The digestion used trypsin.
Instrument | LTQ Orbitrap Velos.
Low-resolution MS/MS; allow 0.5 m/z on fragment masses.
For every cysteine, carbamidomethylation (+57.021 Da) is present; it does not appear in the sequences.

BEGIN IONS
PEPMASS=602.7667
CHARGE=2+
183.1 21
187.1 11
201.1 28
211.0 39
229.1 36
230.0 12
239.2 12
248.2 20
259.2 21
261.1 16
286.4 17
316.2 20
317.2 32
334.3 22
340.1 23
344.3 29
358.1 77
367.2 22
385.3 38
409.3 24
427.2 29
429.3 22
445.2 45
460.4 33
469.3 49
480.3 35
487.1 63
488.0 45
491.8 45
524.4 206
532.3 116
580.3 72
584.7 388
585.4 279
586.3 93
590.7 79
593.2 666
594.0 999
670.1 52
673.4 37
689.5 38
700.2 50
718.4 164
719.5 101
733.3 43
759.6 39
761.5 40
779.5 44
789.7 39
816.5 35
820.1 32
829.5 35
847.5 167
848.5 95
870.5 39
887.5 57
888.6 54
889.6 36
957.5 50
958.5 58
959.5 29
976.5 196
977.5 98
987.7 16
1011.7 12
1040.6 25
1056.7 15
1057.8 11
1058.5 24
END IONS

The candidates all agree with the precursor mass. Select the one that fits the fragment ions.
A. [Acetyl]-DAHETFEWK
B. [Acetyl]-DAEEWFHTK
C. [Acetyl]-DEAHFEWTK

It's B: [Acetyl]-DAEEWFHTK.

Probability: 0.85
Peak identities: 201.1: a2, 211.0: b2-18, 229.1: b2, 248.2: y2, 340.1: b3-18, 358.1: b3, 367.2: y3-18, 385.3: y3, 524.4: y8^2, 532.3: y4, 594.0: prec-18^2, 673.4: b5, 718.4: y5, 719.5: y5+i, 829.5: y6-18, 847.5: y6, 848.5: y6+i, 957.5: b7, 958.5: y7-18, 976.5: y7, 977.5: y7+i, 1058.5: b8